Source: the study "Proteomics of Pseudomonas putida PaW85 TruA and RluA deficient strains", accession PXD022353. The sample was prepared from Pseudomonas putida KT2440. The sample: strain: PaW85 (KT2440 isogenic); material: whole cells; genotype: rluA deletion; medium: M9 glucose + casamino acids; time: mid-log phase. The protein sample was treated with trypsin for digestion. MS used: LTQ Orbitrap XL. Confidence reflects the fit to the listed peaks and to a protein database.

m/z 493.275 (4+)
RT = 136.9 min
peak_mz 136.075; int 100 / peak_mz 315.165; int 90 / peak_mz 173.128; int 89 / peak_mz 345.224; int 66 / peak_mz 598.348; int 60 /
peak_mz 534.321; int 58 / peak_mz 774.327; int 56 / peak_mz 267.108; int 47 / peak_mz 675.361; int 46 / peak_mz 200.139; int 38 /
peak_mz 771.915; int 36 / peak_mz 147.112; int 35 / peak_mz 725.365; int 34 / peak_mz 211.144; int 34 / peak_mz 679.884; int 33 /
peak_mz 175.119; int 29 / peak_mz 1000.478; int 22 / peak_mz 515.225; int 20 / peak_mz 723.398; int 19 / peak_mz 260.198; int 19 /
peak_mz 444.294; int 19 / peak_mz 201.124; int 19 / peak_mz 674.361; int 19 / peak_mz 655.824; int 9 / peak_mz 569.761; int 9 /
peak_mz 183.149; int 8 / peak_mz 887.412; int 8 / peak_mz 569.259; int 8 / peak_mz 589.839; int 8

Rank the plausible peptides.
TVNIPSYQVRPGDVVAVR (firm, 99%)

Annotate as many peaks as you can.
mz,ion
175.119,y1
345.224,y3
444.294,y4
534.321,y10++
598.348,y11++
679.884,y12++
723.398,y13++
771.915,y14++
201.124,b2
315.165,b3
589.839,y11-NH3++
173.128,a2
183.149,internal IP-CO
211.144,internal IP
136.075,immonium Y